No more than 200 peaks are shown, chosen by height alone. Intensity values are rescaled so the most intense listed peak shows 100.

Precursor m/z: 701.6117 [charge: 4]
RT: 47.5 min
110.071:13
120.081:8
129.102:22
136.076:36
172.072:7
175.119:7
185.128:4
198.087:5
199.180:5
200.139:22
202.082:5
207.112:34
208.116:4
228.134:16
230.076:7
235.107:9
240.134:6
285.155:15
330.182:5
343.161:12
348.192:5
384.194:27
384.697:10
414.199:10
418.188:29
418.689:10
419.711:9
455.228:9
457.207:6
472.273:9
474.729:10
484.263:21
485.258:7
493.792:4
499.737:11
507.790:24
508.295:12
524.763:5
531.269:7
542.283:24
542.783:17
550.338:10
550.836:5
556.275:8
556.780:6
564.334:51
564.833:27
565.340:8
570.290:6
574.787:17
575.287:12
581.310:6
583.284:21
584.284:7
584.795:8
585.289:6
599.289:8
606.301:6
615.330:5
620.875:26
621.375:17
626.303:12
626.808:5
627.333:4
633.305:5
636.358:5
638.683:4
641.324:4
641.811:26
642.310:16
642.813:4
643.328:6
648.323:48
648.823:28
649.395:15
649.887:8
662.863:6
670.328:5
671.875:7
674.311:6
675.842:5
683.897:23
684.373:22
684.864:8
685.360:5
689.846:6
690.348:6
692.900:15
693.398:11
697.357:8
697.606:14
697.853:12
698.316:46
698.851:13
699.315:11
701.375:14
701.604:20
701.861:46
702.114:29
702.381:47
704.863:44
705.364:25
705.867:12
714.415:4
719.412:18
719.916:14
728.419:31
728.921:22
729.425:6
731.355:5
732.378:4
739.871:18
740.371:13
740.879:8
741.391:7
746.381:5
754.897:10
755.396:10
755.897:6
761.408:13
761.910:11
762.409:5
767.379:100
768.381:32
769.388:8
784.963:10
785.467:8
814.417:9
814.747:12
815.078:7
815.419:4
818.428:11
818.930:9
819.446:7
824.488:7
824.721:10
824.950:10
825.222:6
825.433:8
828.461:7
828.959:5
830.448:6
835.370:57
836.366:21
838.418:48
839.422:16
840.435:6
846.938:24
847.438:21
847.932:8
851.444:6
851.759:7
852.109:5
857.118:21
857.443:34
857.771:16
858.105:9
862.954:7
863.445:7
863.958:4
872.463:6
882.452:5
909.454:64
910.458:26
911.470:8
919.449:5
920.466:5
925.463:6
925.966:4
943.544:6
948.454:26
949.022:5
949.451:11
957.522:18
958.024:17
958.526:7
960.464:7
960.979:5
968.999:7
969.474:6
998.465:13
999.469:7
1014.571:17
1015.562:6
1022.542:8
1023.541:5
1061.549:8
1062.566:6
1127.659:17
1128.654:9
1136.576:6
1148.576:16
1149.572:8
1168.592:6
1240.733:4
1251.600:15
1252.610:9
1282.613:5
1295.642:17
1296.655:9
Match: AYKDRYSNLGNLLFSLLHDSSYAR, high
Modified residues: none | Molecular formula: C126H191N35O38 | Source protein: Alpha-2-macroglobulin domain protein (Amuc_1565, B2ULJ9)
Ions assigned: y(1) at 175.119, y(5) at 583.284, y(6) at 698.316, y(7) at 835.370, y(7)++ at 418.188, y(8) at 948.454, y(8)++ at 474.729, y(9) at 1061.549, y(9)++ at 531.269, y(10) at 1148.576, y(10)++ at 574.787, y(11) at 1295.642, y(11)++ at 648.323, y(12)++ at 704.863, y(13)++ at 761.408, y(14)++ at 818.428, y(15)++ at 846.938, y(21)+++ at 814.417, y(22)+++ at 857.118, b(2) at 235.107, b(8) at 998.465, b(8)++ at 499.737, b(9)++ at 556.275, b(10)++ at 584.795, b(11) at 1282.613, b(11)++ at 641.811, b(13)++ at 754.897, y(15)-NH3++ at 838.418, b(11)-NH3++ at 633.305, b(12)-NH3++ at 689.846, b(13)-NH3++ at 746.381, b(15)-H2O++ at 862.954, b(15)-NH3++ at 863.445, a(2) at 207.112, prec-NH3++++ at 697.357, int(GN) at 172.072, int(NL-CO) at 200.139, int(SN) at 202.082, int(NL) at 228.134, int(NLG) at 285.155, int(LFS-H2O) at 330.182, int(LFS) at 348.192, imm. H at 110.071, imm. F at 120.081, imm. Y at 136.076, a(2) 13C at 208.116, y(7)++ 13C at 418.689, b(9)++ 13C at 556.780, y(10)++ 13C at 575.287, y(5) 13C at 584.284, b(11)++ 13C at 642.310, b(11)++ 13C2 at 642.813, y(11)++ 13C at 648.823, b(12)-NH3++ 13C at 690.348, prec-NH3++++ 13C at 697.606, prec-NH3++++ 13C2 at 697.853, y(6) 13C at 699.315, y(12)++ 13C at 705.364, y(12)++ 13C2 at 705.867, b(13)++ 13C at 755.396, b(13)++ 13C2 at 755.897, y(13)++ 13C at 761.910, y(13)++ 13C2 at 762.409, y(21)+++ 13C at 814.747, y(21)+++ 13C2 at 815.078, y(21)+++ 13C3 at 815.419, y(14)++ 13C at 818.930, y(15)++ 13C at 847.438, y(8) 13C at 949.451, b(8) 13C at 999.469, y(10) 13C at 1149.572, y(11) 13C at 1296.655

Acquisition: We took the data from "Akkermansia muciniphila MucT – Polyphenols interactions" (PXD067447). organism=Akkermansia muciniphila ATCC BAA-835. Sample conditions: strain: MucT (ATCC BAA-835); material: cells; medium: basal medium; treatment: vehicle control; time: 21 h. Protease for the digest: trypsin. Acquisition details: instrument Orbitrap Exploris 480, fragmentation HCD.